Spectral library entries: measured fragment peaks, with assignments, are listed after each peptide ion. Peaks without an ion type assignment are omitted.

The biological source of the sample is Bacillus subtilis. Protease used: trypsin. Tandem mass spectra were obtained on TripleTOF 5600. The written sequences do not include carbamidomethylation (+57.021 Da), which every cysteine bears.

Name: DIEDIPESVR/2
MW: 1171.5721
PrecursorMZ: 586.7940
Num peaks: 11
84.044 32 Imm-E-H2O
86.094 97 Imm-L/I
175.116 60 y1+
229.117 44 b2+
358.160 32 b3+
361.219 36 y3+
490.257 18 y4+
570.299 28 y5-NH3+
700.388 100 y6+
815.428 50 y7+
944.466 48 y8+
Conf.: confident, 98%